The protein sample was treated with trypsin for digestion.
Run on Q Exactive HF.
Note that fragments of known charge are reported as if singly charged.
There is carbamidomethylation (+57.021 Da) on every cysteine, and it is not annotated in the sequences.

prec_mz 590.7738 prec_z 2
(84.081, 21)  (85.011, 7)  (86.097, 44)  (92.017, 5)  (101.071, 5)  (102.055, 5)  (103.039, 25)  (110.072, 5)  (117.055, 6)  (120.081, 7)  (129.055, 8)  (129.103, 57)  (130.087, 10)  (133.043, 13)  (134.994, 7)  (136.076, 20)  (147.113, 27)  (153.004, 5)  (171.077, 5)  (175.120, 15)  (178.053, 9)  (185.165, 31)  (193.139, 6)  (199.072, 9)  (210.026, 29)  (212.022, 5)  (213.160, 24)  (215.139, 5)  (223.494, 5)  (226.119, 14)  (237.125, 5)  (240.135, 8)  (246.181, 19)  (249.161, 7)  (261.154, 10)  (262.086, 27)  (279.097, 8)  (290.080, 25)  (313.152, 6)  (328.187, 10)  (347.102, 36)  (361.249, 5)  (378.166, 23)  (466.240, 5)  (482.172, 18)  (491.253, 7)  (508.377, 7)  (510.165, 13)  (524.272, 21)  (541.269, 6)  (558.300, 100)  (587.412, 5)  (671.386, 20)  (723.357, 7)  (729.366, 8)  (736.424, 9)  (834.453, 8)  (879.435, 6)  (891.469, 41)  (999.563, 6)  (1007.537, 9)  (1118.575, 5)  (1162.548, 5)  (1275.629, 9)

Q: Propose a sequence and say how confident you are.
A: CEGYIPQTGR
Chance of being right: 99%

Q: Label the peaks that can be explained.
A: 558.30 y5 | 86.10 immonium L/I | 891.47 y8 | 347.10 b3 | 262.09 a2 | 290.08 b2 | 671.39 y6 | 136.08 immonium Y | 482.17 a4 | 175.12 y1 | 510.17 b4 | 133.04 a1 | 834.45 y7 | 541.27 y5-17 | 101.07 immonium Q | 102.06 immonium E

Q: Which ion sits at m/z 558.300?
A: At m/z 558.300: y5, corresponding to the last 5 residues (PQTGR), charge 1+.

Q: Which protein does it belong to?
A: Putative proline--tRNA ligase YHR020W (YHR020W, P38708, Saccharomyces cerevisiae), residues 396 to 405.